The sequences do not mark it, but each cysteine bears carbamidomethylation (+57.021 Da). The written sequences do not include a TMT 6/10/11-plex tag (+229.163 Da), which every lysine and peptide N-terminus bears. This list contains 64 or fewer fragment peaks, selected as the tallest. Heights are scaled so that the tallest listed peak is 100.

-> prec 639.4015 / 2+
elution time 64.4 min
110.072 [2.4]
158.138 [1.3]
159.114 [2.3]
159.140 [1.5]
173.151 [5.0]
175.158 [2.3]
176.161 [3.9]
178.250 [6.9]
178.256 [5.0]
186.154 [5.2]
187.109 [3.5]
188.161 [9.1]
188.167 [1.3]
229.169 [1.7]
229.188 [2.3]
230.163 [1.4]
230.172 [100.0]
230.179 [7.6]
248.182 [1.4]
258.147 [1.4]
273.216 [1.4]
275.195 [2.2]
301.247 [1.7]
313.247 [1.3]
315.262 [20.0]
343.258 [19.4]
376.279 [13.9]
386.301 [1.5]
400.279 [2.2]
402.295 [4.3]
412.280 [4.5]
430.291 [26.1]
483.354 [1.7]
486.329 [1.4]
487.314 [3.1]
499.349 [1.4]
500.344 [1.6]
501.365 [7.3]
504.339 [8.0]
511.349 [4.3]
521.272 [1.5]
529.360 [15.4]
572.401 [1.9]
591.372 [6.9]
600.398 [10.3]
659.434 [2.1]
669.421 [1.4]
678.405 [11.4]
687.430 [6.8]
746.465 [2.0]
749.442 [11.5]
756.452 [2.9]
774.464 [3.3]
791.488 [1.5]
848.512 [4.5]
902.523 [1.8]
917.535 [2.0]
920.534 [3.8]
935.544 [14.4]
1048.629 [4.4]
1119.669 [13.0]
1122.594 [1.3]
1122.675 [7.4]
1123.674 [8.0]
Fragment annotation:
m/z 230.172: tag ion
m/z 430.291: b_2
m/z 315.262: a_1
m/z 343.258: b_1
m/z 529.360: b_3
m/z 935.544: y_7
m/z 376.279: y_1
m/z 749.442: y_5
m/z 678.405: y_4
m/z 600.398: b_4
m/z 504.339: y_2
m/z 501.365: a_3
m/z 591.372: y_3
m/z 687.430: b_5
m/z 848.512: y_6
m/z 412.280: b_2-H2O
m/z 402.295: a_2
m/z 511.349: b_3-H2O
m/z 187.109: internal SV
m/z 774.464: b_6
m/z 487.314: y_2-NH3
m/z 756.452: b_6-H2O
m/z 159.114: internal SV-CO
m/z 659.434: a_5
m/z 746.465: a_6
m/z 917.535: y_7-H2O
m/z 572.401: a_4
m/z 902.523: b_7
m/z 258.147: internal SVA
m/z 486.329: y_2-H2O
m/z 669.421: b_5-H2O
Peptide call: ISVASSQK (0.99)
PTMs: only the fixed ones | Explained intensity: 74% | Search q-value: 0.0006 | Organism: Desulfitobacterium hafniense | Observed mass: 1276.788 Da | Residues the ladder does not order: none

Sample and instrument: The sample originates from Desulfitobacterium hafniense DCB-2. Experimental condition: strain: DCB-2; material: cells; extract: OFF-Gel peptide fraction; fraction: 12. Protease for the digest: trypsin. Tandem mass spectra were obtained on Orbitrap Fusion Lumos by means of HCD fragmentation.